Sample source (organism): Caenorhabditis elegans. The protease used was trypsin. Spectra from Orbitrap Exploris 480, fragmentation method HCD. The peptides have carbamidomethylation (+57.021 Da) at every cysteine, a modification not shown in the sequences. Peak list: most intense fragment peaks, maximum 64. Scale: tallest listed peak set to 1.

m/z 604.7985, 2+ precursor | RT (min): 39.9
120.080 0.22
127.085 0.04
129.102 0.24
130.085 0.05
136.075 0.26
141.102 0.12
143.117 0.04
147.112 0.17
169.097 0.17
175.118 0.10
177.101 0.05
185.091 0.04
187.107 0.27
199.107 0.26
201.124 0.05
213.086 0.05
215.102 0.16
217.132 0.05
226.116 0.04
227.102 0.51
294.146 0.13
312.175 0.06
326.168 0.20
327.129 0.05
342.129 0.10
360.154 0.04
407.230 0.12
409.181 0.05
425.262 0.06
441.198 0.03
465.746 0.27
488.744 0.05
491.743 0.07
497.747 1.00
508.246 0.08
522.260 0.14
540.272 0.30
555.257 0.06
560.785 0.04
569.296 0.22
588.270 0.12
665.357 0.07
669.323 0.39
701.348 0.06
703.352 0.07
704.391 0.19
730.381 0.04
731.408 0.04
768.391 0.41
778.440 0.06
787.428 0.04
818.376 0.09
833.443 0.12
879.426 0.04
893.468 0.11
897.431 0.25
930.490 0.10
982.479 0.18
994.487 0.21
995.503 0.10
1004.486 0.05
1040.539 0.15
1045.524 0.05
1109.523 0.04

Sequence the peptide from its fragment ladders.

The precursor, m/z 604.7985 with charge state 2+, has neutral mass 1207.582 Da.

Starting from water plus a proton (19.018), the y series reads from the C-terminus:
y1 147.112: +128.094 = K
y2 294.146: +147.034 = M(+15.99)
y3 407.230: +113.084 = L/I
y4 522.260: +115.030 = D
y5 669.323: +147.063 = F
y6 768.391: +99.068 = V
y7 897.431: +129.040 = E
y8 994.487: +97.056 = P
y9 1109.523: +115.036 = D
Last y -> MH+ (whole peptide): 99.07 = V

Beginning at a proton (1.007), read the b ions from the N-terminus:
b2 215.102: +214.095 = a gap, perhaps D + V
b4 441.198: +226.096 = a gap, perhaps E + P
b5 540.272: +99.074 = V

VDPEVFDIM[Oxidation]K, calculated mass 1207.579 Da, is the peptide that was matched. These steps cannot tell L from I.

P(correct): 99%
Interpreted peaks: 497.747 y8^2; 227.102 int. PE; 768.391 y6; 669.323 y5; 540.272 b5; 465.746 y8-CH4SO^2; 187.107 a2; 199.107 int. PE-CO; 897.431 y7; 129.102 y1-H2O; 120.080 imm. F; 994.487 y8; 326.168 int. PEV; 704.391 y6-CH4SO; 147.112 y1; 215.102 b2; 522.260 y4; 294.146 y2; 407.230 y3; 930.490 y8-CH4SO; 342.129 int. DPE; 555.257 y9^2; 701.348 int. PEVFDI; 213.086 int. DP; 130.085 y1-NH3; 488.744 y8-H2O^2; 879.426 y7-H2O; 1109.523 y9; 185.091 int. DP-CO; 441.198 b4